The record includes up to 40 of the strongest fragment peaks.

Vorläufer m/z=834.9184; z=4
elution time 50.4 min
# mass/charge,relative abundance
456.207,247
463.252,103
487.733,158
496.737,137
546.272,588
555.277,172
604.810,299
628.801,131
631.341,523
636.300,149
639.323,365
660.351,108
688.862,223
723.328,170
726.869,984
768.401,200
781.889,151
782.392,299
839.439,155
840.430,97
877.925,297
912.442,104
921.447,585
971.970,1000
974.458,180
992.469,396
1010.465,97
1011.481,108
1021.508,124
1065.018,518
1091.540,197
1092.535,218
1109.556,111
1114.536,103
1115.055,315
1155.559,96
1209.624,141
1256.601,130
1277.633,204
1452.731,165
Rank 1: QSSGLYSLSSVVSVTSSSQPVTCNVAHPATNTK
ID confidence: very strong, 99%
Molecular formula: C140H230N40O52S
Monoisotopic mass: 3335.6303 Da
Mass error: +4.2 ppm
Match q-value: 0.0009
Annotated peaks: 463.252 is y4, 631.341 is y6, 768.401 is y7, 839.439 is y8, 1155.559 is y11, 1256.601 is y12, 628.801 is y12++, 1452.731 is y14, 726.869 is y14++, 877.925 is y17++, 921.447 is y18++, 971.970 is y19++, 1021.508 is y20++, 1065.018 is y21++, 636.300 is b6, 723.328 is b7, 1109.556 is b11, 781.889 is y15-H2O++, 782.392 is y15-NH3++, 912.442 is y18-H2O++, 456.207 is b5-NH3, 992.469 is b10-H2O, 1091.540 is b11-H2O, 1092.535 is b11-NH3, 1277.633 is b13-H2O

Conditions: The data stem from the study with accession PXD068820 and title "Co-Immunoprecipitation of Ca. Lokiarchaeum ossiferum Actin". Origin (species): Candidatus Lokiarchaeum ossiferum. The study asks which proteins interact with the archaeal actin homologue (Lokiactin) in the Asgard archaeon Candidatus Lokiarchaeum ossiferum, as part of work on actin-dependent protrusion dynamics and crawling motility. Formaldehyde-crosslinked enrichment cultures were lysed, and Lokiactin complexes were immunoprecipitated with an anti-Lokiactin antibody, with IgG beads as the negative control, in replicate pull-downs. Experimental condition: material: formaldehyde-crosslinked cell lysate; treatment: anti-Lokiactin antibody pull-down; extract: immunoprecipitation, on-bead digest. Digestion enzyme: trypsin. The instrument used was timsTOF HT.